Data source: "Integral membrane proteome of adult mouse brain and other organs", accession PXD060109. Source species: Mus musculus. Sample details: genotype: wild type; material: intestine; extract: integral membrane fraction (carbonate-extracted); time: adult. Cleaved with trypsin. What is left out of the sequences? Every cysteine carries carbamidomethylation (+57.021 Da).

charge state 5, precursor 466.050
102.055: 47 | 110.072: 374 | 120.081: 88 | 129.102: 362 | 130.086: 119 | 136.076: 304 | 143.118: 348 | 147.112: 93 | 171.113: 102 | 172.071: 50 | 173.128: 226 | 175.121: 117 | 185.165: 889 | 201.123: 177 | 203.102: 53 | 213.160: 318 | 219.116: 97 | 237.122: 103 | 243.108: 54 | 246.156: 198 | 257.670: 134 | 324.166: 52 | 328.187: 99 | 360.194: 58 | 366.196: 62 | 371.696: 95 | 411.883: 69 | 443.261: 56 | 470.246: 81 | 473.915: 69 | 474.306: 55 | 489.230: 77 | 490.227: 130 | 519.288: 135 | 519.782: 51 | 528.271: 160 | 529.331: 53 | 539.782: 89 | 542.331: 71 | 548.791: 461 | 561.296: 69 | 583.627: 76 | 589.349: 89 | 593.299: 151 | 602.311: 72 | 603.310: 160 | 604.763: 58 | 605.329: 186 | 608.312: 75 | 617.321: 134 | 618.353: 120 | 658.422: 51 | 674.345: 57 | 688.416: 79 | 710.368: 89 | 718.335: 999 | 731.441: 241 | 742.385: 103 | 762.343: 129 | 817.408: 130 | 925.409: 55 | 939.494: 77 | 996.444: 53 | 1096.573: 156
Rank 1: LKGSGVTTYSVHPGTVHSELTR
Match probability: 90%
Monoisotopic mass: 2325.2077 Da
Intensity explained: 29%
Bond coverage: 9 of 21
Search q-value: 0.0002
Neutral mass: 2325.214 Da
Fragment assignments: 548.791 y10++ | 110.072 H immonium | 136.076 Y immonium | 605.329 y5+ | 528.271 y14+++ | 1096.573 y10+ | 617.321 y11++ | 175.121 y1+ | 742.385 y6+ | 371.696 y6++ | 710.368 y13++ | 539.782 y10-H2O++ | 608.312 y11-H2O++ | 542.331 b6+ | 473.915 y13+++ | 411.883 y11+++ | 366.196 y10+++ | 443.261 b5+ | 324.166 SVH internal | 102.055 E immonium